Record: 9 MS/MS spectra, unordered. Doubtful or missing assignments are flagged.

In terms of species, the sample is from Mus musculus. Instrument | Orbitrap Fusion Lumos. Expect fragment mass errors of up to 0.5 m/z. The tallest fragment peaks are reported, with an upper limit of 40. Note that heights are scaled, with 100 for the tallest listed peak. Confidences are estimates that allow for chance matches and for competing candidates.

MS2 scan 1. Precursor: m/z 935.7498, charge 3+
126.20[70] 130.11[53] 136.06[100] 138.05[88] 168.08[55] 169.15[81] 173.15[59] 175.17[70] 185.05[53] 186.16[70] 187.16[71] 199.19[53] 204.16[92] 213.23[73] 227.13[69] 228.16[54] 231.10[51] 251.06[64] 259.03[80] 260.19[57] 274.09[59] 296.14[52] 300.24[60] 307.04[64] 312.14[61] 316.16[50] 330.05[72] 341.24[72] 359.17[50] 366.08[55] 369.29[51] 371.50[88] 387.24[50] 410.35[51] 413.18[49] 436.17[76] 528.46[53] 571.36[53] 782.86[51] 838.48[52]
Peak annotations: none
Peptide call: no reliable match

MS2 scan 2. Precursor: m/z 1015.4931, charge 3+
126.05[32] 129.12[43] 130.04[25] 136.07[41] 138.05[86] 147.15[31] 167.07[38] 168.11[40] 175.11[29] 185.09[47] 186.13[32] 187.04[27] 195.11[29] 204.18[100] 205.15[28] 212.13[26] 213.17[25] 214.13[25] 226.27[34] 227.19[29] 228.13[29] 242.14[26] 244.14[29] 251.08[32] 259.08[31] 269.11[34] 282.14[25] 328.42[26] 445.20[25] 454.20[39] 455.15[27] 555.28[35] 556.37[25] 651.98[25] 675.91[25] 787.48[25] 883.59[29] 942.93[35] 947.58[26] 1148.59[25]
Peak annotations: none
Peptide call: unassigned

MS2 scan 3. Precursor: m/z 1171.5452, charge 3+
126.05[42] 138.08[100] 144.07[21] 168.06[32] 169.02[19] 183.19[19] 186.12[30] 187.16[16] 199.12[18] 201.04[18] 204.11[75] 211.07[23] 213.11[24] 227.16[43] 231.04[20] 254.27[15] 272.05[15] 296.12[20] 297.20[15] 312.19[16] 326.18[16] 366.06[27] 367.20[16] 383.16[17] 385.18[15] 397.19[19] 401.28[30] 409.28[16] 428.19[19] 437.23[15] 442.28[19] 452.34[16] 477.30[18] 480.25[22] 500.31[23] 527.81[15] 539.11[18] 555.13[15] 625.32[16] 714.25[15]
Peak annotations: none
Peptide call: no confident match

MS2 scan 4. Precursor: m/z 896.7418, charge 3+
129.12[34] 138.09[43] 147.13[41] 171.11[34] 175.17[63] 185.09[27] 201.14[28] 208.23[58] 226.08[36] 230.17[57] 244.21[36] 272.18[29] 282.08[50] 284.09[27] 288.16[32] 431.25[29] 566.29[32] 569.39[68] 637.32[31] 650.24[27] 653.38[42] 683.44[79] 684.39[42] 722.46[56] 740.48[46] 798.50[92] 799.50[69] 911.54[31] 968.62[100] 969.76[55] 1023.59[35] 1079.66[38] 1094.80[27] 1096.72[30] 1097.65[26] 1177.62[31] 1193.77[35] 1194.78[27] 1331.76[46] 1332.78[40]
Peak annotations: y9 at 968.62 | y7 at 798.50 | y6 at 683.44 | y5 at 569.39 | y1 at 175.17 | b2 at 230.17 | y9 iso1 at 969.76 | b7 at 740.48 | b6 at 653.38 | y6 iso1 at 684.39 | b10 at 1023.59 | y11 at 1193.77 | b5 at 566.29 | y2 at 288.16 | y8 at 911.54 | y10 at 1096.72 | y3++ at 201.14 | b3-NH3 or b5++ at 284.09 | y10 iso1 at 1097.65
Peptide call: TQAQHSSPGEM(ox)ASS(ph)PQGLDNPALLR
Confidence: moderate
Next best: TQAQHSSPGEM(ox)AS(ph)SPQGLDNPALLR [very weak]; TQAQHSS(ph)PGEM(ox)ASSPQGLDNPALLR [very weak]

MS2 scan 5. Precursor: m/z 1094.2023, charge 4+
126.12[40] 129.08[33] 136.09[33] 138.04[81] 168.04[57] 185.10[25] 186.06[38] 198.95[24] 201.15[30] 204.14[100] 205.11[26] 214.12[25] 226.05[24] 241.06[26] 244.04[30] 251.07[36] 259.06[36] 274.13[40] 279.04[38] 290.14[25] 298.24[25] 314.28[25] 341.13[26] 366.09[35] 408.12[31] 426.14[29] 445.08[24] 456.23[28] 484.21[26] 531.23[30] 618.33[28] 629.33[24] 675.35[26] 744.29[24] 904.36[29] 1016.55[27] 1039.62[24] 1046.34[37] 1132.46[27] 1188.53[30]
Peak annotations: none
Peptide call: no reliable match

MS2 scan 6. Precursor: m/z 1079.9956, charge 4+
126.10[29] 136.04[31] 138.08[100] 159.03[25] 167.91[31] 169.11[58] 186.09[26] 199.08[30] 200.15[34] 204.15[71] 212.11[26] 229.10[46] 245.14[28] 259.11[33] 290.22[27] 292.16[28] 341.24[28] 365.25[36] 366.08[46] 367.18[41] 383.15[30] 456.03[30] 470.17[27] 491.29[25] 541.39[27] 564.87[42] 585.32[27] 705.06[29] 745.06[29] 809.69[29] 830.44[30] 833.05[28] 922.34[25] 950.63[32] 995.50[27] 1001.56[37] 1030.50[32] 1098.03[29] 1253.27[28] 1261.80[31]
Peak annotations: none
Peptide call: no confident match

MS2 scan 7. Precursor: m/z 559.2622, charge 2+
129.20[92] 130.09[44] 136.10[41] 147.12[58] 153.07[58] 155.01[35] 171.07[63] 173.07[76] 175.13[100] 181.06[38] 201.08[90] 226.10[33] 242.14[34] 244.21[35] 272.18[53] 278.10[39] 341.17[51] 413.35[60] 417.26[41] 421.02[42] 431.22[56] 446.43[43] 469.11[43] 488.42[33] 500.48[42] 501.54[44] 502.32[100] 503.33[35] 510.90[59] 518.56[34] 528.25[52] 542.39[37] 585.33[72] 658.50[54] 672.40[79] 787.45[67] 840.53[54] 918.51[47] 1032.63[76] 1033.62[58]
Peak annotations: none
Peptide call: no reliable match

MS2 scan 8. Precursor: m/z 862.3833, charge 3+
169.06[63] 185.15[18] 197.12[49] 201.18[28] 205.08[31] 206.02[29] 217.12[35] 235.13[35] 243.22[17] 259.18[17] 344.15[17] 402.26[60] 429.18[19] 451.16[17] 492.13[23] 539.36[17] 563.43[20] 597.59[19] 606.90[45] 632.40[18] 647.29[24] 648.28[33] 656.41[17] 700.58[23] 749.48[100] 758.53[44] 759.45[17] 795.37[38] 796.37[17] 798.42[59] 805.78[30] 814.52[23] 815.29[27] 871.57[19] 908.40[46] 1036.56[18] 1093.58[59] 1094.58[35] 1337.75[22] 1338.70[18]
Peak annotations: none
Peptide call: unidentified

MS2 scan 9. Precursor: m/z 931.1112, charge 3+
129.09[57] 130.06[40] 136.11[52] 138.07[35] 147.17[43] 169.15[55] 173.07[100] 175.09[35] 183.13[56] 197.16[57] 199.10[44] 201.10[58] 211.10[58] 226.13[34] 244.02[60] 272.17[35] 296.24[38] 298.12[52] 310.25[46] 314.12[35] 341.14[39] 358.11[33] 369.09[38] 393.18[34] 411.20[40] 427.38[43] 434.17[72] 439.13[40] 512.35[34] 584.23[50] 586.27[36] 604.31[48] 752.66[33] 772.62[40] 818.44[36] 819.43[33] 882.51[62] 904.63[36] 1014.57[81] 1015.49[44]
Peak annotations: none
Peptide call: unassigned